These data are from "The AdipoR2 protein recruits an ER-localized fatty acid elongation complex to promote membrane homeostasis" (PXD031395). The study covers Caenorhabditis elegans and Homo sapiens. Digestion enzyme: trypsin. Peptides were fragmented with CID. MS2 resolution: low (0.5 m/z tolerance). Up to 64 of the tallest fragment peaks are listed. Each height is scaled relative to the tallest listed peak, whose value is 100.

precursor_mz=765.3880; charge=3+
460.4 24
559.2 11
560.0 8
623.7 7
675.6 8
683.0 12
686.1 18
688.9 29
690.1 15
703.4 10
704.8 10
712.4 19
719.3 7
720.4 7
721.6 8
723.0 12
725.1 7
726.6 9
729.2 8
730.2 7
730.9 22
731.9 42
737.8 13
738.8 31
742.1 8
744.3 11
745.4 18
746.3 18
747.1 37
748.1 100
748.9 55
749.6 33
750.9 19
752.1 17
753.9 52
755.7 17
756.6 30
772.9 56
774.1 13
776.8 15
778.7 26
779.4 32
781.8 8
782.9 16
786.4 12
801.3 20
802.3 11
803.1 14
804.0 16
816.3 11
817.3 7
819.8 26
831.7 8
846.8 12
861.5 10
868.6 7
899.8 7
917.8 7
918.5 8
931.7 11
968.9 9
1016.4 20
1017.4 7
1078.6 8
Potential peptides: {"LIEAYVIQC[+45.9877]QAEAQEVTIAR": 0.90}
Modifications: methylthio (MMTS) blocking on C9 | Elemental formula: C99H164N26O32S2 | Precursor mass error: -1.1 ppm | Bonds covered: 7 of 19 | Source protein: BRO1 domain-containing protein BROX (BROX, Q5VW32) | Residues whose order the peaks leave open: L1-I7, C9-A11, E12-A13, T17-R20
Fragment assignments: 460.4 (y4), 559.2 (y5), 683.0 (y12++), 730.9 (b13-H2O++), 747.1 (y13++), 804.0 (b14++), 816.3 (y7), 817.3 (y7 isotope), 917.8 (b16++), 1016.4 (y9), 1017.4 (y9 isotope)